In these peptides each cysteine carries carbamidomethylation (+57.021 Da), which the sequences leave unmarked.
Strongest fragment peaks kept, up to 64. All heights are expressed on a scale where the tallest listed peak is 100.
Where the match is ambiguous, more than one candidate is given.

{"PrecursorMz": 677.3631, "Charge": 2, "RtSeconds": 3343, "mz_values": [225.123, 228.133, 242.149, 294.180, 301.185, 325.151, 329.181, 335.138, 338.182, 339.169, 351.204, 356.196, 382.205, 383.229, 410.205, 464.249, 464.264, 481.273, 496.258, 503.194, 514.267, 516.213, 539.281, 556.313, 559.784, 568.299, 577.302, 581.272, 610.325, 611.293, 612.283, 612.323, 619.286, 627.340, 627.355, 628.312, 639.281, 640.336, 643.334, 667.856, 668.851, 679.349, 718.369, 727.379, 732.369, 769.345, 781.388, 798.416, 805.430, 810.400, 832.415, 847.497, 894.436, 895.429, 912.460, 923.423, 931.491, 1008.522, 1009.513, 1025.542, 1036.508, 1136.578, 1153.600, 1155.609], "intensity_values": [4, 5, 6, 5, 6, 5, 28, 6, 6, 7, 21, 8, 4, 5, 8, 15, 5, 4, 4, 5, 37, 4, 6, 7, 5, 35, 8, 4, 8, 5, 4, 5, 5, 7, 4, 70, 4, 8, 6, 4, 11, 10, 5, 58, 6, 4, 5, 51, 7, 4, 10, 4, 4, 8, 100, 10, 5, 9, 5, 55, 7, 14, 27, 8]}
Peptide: SLQLNAVNYGFK (0.99)
Theoretical neutral mass: 1352.7089 Da
Error: +2.1 ppm
Matched intensity: 70%
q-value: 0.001
Observed mass: 1352.712 Da
Cleavage: one end was not made by the enzyme
Stretches of unproven order: S1-L2, F11-K12
Explained peaks: 228.133 [internal LN], 242.149 [internal LQ], 294.180 [y_2], 301.185 [a_3], 329.181 [b_3], 335.138 [internal NYG], 351.204 [y_3], 356.196 [internal QLN], 496.258 [y_4-H2O], 514.267 [y_4], 539.281 [b_5-NH3], 556.313 [b_5], 577.302 [y_10++], 610.325 [b_6-NH3], 611.293 [y_5-NH3], 627.340 [b_6], 628.312 [y_5], 668.851 [prec-NH3++], 727.379 [y_6], 781.388 [y_7-NH3], 798.416 [y_7], 895.429 [y_8-NH3], 912.460 [y_8], 1008.522 [y_9-NH3], 1025.542 [y_9], 1136.578 [y_10-NH3], 1153.600 [y_10]

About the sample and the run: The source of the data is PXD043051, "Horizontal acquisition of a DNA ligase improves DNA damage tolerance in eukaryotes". Sample organism: Adineta vaga. Recorded for this sample: material: whole animal soluble protein extract. Protein cleavage by trypsin. For these measurements the instrument was timsTOF Pro.